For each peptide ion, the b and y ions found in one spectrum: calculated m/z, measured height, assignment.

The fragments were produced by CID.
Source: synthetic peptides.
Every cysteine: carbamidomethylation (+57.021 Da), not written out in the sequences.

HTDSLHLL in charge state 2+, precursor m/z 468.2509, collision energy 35
239.1139	5	b2
245.1860	10	y2
346.1616	100	b6++
354.1408	3	b3
382.2449	4	y3
402.7036	86	b7++
441.1729	2	b4
554.2569	6	b5
582.3610	3	y5
691.3158	20	b6
697.3879	7	y6
798.4356	8	y7
804.3999	3	b7

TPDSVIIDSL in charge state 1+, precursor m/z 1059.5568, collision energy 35
314.1347	3	b3
401.1667	8	b4
447.2449	3	y4
500.2351	38	b5
560.3290	8	y5
613.3192	86	b6
659.3974	2	y6
726.4033	62	b7
746.4294	3	y7
841.4302	100	b8
861.4564	1	y8
928.4622	41	b9
958.5092	3	y9

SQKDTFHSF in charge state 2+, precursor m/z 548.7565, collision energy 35
166.0863	4	y1
216.0979	33	b2
253.1183	22	y2
280.6374	2	b5++
344.1928	4	b3
390.1772	17	y3
441.2112	32	y7++
459.2198	21	b4
466.2170	100	b8++
505.2405	3	y8++
537.2456	4	y4
560.2675	6	b5
638.2933	21	y5
707.3359	17	b6
753.3203	45	y6
844.3948	40	b7
881.4152	66	y7
931.4268	1	b8

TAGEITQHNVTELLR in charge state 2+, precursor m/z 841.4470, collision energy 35
288.2030	2	y2
359.1561	8	b4
401.2871	12	y3
472.2402	5	b5
491.2774	6	y8++
530.3297	8	y4
555.3067	4	y9++
573.2878	2	b6
605.8306	13	y10++
631.3774	28	y5
641.3071	1	b12++
662.3726	27	y11++
701.3464	5	b7
726.8939	6	y12++
730.4457	18	y6
755.4046	56	y13++
790.9232	10	y14++
844.4887	12	y7
952.4483	9	b9
981.5476	100	y8
1051.5167	17	b10
1109.6062	41	y9
1152.5643	4	b11
1210.6538	77	y10
1281.6069	10	b12
1323.7379	11	y11
1394.6910	6	b13
1507.7751	11	b14
1509.8020	3	y13

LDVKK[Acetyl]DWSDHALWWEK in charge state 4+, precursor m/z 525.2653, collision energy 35
229.1183	6	b2
371.2107	2	b6++
422.8753	3	b10+++
446.5543	4	b11+++
462.2347	1	y3
464.2504	2	b7++
485.2507	3	y7++
507.7664	1	b8++
542.7642	1	y8++
586.2802	3	y9++
590.9581	10	y13+++
623.9810	100	y14+++
648.3140	4	y4
662.3232	83	y15+++
669.3279	3	b11++
679.3198	5	y10++
725.8699	1	b12++
736.8333	1	y11++
761.3981	3	y5
818.9095	1	b13++
821.8860	3	y12++
832.4352	2	y6

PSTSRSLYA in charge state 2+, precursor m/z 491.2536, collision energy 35
185.0921	13	b2
253.1183	38	y2
286.1397	2	b3
308.6561	2	b6++
365.1981	17	b7++
373.1718	1	b4
399.2112	1	y7++
442.7273	2	y8++
446.7298	100	b8++
453.2344	4	y4
529.2729	10	b5
609.3355	4	y5
616.3049	4	b6
696.3675	12	y6
729.3890	69	b7
797.4152	41	y7
884.4472	26	y8
892.4523	5	b8